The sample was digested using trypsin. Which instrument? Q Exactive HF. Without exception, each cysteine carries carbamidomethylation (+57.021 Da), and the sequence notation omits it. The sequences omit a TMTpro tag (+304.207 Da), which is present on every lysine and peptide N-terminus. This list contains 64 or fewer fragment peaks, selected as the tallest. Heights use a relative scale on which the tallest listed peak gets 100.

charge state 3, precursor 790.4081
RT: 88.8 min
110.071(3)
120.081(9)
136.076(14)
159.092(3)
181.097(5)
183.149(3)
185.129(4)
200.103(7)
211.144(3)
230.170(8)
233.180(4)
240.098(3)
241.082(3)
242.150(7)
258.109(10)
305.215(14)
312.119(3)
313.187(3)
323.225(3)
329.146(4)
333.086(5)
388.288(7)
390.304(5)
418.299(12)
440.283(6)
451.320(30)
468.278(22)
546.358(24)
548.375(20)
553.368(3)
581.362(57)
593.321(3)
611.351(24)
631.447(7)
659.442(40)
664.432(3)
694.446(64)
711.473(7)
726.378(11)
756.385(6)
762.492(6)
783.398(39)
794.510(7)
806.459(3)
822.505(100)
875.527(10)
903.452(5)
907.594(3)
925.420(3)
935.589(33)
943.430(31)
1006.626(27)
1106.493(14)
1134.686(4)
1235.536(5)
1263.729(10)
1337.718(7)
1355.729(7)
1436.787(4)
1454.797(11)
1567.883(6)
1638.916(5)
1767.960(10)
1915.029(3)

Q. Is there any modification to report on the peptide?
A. The answer is no.

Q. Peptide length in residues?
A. Length: 14 residues.

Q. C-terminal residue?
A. That is lysine (K).

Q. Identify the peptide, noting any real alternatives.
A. YILQLAQEYCGDCK
Reliability: near certain

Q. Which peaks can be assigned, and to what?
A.
m/z 136.08: immonium Y
m/z 185.13: internal LA
m/z 200.10: internal AQ
m/z 240.10: internal QE-H2O
m/z 242.15: internal LQ
m/z 258.11: internal QE
m/z 305.22: intact tag
m/z 313.19: internal QLA
m/z 329.15: internal AQE
m/z 333.09: internal CGD
m/z 440.28: a1+
m/z 451.32: y1+
m/z 468.28: b1+
m/z 553.37: a2+
m/z 581.36: b2+
m/z 611.35: y2+
m/z 694.45: b3+
m/z 726.38: y3+
m/z 783.40: y4+
m/z 794.51: a4+
m/z 822.51: b4+
m/z 907.59: a5+
m/z 925.42: y5-H2O+
m/z 935.59: b5+
m/z 943.43: y5+
m/z 1006.63: b6+
m/z 1106.49: y6+
m/z 1134.69: b7+
m/z 1235.54: y7+
m/z 1263.73: b8+

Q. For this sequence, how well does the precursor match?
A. Calculated m/z: 790.4090; error: -1.2 ppm.